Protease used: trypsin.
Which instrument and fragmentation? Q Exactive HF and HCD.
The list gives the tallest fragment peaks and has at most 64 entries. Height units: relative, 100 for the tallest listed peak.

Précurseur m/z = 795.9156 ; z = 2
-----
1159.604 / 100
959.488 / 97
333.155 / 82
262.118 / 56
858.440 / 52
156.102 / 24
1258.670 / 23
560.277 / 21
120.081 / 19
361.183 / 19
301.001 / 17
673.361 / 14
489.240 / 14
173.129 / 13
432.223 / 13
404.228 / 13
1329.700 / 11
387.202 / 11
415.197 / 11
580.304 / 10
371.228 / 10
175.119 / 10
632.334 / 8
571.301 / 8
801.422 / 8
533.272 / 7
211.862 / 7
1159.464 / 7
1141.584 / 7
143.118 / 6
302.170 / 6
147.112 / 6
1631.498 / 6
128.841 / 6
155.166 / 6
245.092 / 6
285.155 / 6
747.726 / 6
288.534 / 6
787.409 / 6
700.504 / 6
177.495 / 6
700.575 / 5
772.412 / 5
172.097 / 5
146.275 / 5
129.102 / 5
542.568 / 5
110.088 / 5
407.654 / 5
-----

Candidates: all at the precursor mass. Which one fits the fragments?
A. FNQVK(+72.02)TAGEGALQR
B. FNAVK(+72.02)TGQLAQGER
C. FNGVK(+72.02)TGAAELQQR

B; FNAVK(+72.02)TGQLAQGER.

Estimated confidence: 90%
Identified fragments: {"y1": 175.119, "y3": 361.183, "y4": 489.240, "y5": 560.277, "y6": 673.361, "y7": 801.422, "y8": 858.440, "y9": 959.488, "y10": 1159.604, "y10 2+": 580.304, "y11": 1258.670, "y12": 1329.700, "b2": 262.118, "b3": 333.155, "b4": 432.223, "b5": 632.334, "y10-H2O": 1141.584, "y10-H2O 2+": 571.301, "b2-NH3": 245.092, "b4-NH3": 415.197, "a4": 404.228, "int NAV": 285.155, "int K(+72.02)T": 302.170, "int AVK(+72.02)": 371.228, "Imm-F": 120.081}